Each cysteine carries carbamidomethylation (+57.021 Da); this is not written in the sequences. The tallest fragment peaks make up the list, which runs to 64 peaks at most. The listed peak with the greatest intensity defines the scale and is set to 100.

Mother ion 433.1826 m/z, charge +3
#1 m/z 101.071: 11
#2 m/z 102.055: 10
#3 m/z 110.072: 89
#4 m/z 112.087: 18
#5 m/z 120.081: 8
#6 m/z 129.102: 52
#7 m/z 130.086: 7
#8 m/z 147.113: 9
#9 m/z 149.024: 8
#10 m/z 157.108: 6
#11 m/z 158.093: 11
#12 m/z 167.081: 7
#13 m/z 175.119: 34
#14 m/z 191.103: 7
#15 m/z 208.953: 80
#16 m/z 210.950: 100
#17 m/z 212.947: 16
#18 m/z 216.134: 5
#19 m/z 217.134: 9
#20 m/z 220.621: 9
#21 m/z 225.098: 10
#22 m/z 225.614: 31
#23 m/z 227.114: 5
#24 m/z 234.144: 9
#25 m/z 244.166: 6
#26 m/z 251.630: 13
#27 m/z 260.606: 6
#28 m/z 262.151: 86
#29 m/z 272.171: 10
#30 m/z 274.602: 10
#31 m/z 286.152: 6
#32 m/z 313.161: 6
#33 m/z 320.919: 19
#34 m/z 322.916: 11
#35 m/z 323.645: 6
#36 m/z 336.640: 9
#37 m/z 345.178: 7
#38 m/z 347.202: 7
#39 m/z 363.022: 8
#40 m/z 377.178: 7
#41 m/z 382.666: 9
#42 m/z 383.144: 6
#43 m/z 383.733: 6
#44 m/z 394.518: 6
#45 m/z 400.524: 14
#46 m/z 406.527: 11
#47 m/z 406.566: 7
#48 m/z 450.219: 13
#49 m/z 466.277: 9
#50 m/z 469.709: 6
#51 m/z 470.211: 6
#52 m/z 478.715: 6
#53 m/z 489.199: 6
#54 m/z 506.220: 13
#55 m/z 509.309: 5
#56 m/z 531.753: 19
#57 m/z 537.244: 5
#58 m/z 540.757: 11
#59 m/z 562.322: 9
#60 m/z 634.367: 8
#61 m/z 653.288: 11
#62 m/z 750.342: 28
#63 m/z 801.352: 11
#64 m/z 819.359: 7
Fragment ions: [(110.072, "H immonium"), (262.151, "y2"), (175.119, "y1"), (225.614, "b4-H3PO4^2"), (750.342, "y6"), (531.753, "y9-H3PO4^2"), (112.087, "R-NH3 immonium"), (400.524, "parent-H3PO4^3"), (450.219, "b4-H3PO4"), (506.220, "y4"), (653.288, "y5"), (158.093, "y1-NH3"), (225.098, "b2"), (274.602, "b4^2"), (102.055, "E immonium"), (120.081, "F immonium"), (819.359, "y7-H3PO4"), (377.178, "y3"), (191.103, "b3^2"), (157.108, "y1-H2O"), (470.211, "b8-H3PO4^2+i"), (469.709, "b8-H3PO4^2"), (489.199, "y4-NH3")]
Putative IDs:
1. HSRS(+79.97)PFEDSR | 0.98
Modified residues: phosphorylation on S4; Formula: C50H77N18O21P; Monoisotopic mass: 1296.5248 Da; Precursor mass error: +0.9 ppm; From protein: Insulin receptor substrate 4 (IRS4, O14654); Organism: Homo sapiens

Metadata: The sample derives from Homo sapiens. Sample details: material: cultured cells (cell line). Instrument = Q Exactive HF.